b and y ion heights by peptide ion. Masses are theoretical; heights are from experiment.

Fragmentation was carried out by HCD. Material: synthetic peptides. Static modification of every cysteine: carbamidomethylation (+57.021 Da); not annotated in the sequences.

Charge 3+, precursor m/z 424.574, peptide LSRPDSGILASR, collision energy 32
175.119 22 y(1)
201.123 3 b(2)
223.640 6 y(4)²⁺
262.151 20 y(2)
285.156 1 b(5)²⁺
328.672 1 b(6)²⁺
333.188 78 y(3)
357.182 3 b(7)²⁺
357.224 7 b(3)
413.725 1 b(8)²⁺
446.272 100 y(4)
454.277 1 b(4)
458.248 2 y(9)²⁺
536.299 3 y(10)²⁺
559.356 6 y(5)
569.304 16 b(5)
579.815 29 y(11)²⁺
616.378 4 y(6)
656.336 5 b(6)
703.410 4 y(7)
713.358 82 b(7)
818.437 1 y(8)
826.442 24 b(8)
915.489 3 y(9)
939.526 1 b(9)

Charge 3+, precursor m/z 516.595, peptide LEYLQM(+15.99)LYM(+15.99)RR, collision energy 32
175.119 8 y(1)
243.134 44 b(2)
406.197 5 b(3)
515.252 19 y(7)²⁺
571.794 23 y(8)²⁺
653.326 100 y(9)²⁺
717.847 44 y(10)²⁺

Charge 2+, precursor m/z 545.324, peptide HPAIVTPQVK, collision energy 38
147.113 80 y(1)
235.119 100 b(2)
246.181 21 y(2)
419.240 15 b(4)
471.293 78 y(4)
572.340 31 y(5)
619.356 17 b(6)
671.409 19 y(6)
784.493 20 y(7)
855.530 23 y(8)
952.583 9 y(9)

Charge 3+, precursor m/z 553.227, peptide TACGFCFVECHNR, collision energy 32
173.092 41 b(2)
175.119 12 y(1)
289.162 22 y(2)
293.629 5 y(4)²⁺
333.123 5 b(3)
358.151 4 y(5)²⁺
407.685 8 y(6)²⁺
426.221 23 y(3)
481.219 11 y(7)²⁺
537.213 2 b(5)
561.234 42 y(8)²⁺
586.251 55 y(4)
634.769 24 y(9)²⁺
663.279 49 y(10)²⁺
715.294 100 y(5)
743.295 48 y(11)²⁺
778.813 5 y(12)²⁺
814.362 70 y(6)
961.431 60 y(7)
1121.462 42 y(8)
1268.530 8 y(9)
1325.551 6 y(10)

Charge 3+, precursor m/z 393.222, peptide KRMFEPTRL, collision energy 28
132.102 14 y(1)
243.655 27 y(4)²⁺
282.160 2 b(4)²⁺
288.203 3 y(2)
346.681 8 b(5)²⁺
389.251 16 y(3)
486.303 100 y(4)
525.282 9 y(8)²⁺
563.312 4 b(4)
615.346 6 y(5)
692.355 7 b(5)

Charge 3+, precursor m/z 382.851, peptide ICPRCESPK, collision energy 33
147.113 31 y(1)
244.166 84 y(2)
274.122 10 b(2)
331.198 18 y(3)
388.690 4 y(6)²⁺
437.216 100 y(7)²⁺
517.231 63 y(8)²⁺
620.271 6 y(5)
776.372 3 y(6)
873.425 2 y(7)

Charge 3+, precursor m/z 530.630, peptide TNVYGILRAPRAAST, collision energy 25
120.066 2 y(1)
207.098 1 y(2)
216.098 55 b(2)
315.166 14 b(3)
415.236 1 y(8)²⁺
459.264 1 b(8)²⁺
471.778 4 y(9)²⁺
478.230 1 b(4)
494.782 1 b(9)²⁺
528.320 4 y(10)²⁺
535.251 1 b(5)
556.830 87 y(11)²⁺
602.326 1 y(6)
638.362 100 y(12)²⁺
673.363 1 y(7)
687.896 85 y(13)²⁺
692.396 1 b(13)²⁺
735.912 2 b(14)²⁺
744.918 13 y(14)²⁺

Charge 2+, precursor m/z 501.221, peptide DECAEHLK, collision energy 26
147.113 21 y(1)
245.077 56 b(2)
260.197 16 y(2)
379.187 67 y(6)²⁺
397.256 14 y(3)
405.107 24 b(3)
443.708 30 y(7)²⁺
476.145 3 b(4)
526.298 22 y(4)
597.336 49 y(5)
605.187 2 b(5)
742.246 13 b(6)
757.366 100 y(6)
855.330 18 b(7)

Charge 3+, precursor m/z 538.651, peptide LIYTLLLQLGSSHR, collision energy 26
175.119 10 y(1)
227.175 38 b(2)
449.249 5 y(8)²⁺
486.242 5 y(4)
491.286 9 b(4)
505.791 7 y(9)²⁺
543.263 23 y(5)
562.333 11 y(10)²⁺
612.857 19 y(11)²⁺
656.347 16 y(6)
694.388 100 y(12)²⁺
750.930 14 y(13)²⁺
784.406 14 y(7)
897.490 9 y(8)

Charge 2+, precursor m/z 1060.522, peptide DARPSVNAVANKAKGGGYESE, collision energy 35
148.060 9 y(1)
187.071 11 b(2)
235.092 11 y(2)
343.172 80 b(3)
364.135 6 y(3)
527.257 7 b(5)
626.326 16 b(6)
647.847 50 b(13)²⁺
698.263 20 y(7)
711.894 18 b(14)²⁺
740.369 39 b(7)
768.916 16 b(16)²⁺
797.426 15 b(17)²⁺
811.406 55 b(8)
826.358 100 y(8)
878.958 42 b(18)²⁺
897.395 52 y(9)
910.474 77 b(9)
943.479 64 b(19)²⁺
967.490 7 y(19)²⁺
981.511 68 b(10)
986.995 25 b(20)²⁺
1003.008 81 y(20)²⁺
1025.490 23 y(10)
1095.554 67 b(11)
1139.533 9 y(11)
1210.570 17 y(12)
1223.649 66 b(12)
1294.686 36 b(13)
1422.781 18 b(14)

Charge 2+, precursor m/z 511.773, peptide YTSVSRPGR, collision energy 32
175.119 100 y(1)
265.118 38 b(2)
329.193 47 y(3)
430.241 55 y(8)²⁺
758.427 38 y(7)

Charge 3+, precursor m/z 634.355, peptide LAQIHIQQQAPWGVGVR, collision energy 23
175.119 1 y(1)
185.128 5 b(2)
274.187 1 y(2)
313.187 3 b(3)
331.209 3 y(3)
385.719 53 y(7)²⁺
402.740 1 b(7)²⁺
421.238 6 y(8)²⁺
426.271 1 b(4)
430.277 1 y(4)
466.769 9 b(8)²⁺
485.267 1 y(9)²⁺
487.299 10 y(5)
530.799 39 b(9)²⁺
549.296 3 y(10)²⁺
563.330 2 b(5)
566.317 38 b(10)²⁺
614.844 1 b(11)²⁺
669.867 1 y(12)²⁺
673.378 8 y(6)
676.414 3 b(6)
736.394 2 b(13)²⁺
738.397 2 y(13)²⁺
770.431 100 y(7)
794.939 3 y(14)²⁺
804.473 8 b(7)
841.468 13 y(8)
858.968 7 y(15)²⁺
894.487 4 y(16)²⁺
932.531 6 b(8)
969.526 3 y(9)
1060.590 4 b(9)
1097.585 1 y(10)
1131.627 20 b(10)